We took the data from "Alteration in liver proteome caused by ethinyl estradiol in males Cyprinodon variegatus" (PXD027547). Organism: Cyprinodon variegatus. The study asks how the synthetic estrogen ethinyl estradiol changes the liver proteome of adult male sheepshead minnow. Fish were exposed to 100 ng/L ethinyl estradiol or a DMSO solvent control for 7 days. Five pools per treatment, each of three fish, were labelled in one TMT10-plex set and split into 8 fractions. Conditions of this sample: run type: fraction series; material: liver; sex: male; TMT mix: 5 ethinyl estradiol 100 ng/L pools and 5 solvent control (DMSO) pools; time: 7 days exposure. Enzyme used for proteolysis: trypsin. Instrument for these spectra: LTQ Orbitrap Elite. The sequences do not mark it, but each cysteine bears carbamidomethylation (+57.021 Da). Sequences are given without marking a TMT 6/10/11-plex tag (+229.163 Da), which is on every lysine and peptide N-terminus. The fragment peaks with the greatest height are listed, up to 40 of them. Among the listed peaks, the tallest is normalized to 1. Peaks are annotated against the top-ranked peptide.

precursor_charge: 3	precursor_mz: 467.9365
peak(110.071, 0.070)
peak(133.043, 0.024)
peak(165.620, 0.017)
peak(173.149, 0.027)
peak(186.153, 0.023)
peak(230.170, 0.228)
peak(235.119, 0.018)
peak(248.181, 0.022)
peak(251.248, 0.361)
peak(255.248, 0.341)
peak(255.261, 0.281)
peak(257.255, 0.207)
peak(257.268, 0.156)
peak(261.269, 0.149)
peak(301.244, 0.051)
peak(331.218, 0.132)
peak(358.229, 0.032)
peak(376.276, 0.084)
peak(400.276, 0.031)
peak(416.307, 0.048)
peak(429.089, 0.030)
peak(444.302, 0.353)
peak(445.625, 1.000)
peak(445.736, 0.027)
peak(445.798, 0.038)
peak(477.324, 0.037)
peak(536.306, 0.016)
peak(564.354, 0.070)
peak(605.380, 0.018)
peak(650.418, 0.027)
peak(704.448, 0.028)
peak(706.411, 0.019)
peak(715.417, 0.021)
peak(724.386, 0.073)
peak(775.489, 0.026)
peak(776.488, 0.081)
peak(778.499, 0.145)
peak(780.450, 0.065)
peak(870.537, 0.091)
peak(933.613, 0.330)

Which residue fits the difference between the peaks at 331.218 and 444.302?
The peaks are 113.084 apart, matching leucine or isoleucine (L/I) with residue mass 113.084.

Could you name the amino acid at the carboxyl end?
K = lysine.

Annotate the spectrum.
imm(H): 110.071
imm(C(cam)): 133.043
tag ion: 230.170
b1: 331.218
y1: 376.276
a2: 416.307
b2: 444.302
y2: 477.324
y3: 564.354
y4: 724.386

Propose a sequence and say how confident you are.
TIPHCSTK
Confidence: 0.99

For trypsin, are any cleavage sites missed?
Count: 0.